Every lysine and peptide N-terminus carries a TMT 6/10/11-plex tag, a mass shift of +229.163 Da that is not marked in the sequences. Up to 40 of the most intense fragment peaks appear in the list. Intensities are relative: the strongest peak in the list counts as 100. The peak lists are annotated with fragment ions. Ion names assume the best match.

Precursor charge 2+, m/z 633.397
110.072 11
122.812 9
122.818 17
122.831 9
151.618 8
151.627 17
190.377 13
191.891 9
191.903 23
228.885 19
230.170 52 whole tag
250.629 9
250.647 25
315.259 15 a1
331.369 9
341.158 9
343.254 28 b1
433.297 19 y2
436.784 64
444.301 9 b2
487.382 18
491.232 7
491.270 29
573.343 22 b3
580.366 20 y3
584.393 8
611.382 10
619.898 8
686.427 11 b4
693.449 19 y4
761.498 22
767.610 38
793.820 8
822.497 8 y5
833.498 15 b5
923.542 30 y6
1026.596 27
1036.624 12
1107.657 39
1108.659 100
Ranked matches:
  LTELFGK | confident, 99%
Theoretical neutral mass: 1264.7797 Da
Explained intensity: 30%
Bonds covered: 5 of 6
Observed mass: 1264.779 Da

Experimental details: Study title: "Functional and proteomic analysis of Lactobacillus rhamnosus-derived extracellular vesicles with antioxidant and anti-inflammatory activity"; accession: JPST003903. The origin of the sample is Lacticaseibacillus rhamnosus. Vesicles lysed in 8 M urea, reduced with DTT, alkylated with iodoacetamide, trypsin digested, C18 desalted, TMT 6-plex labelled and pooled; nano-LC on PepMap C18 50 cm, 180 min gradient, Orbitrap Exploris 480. Conditions of this sample: strain: BS-Pro-8 (KCTC 15876BP); material: bacterial vesicles (extracellular vesicles and cell-derived vesicles, pooled); method: TMT 6-plex, nano-LC C18, Orbitrap Exploris 480; tmt channels: extracellular vesicles and cell-derived vesicles. Digestion was done with trypsin. How were the ions fragmented? By HCD.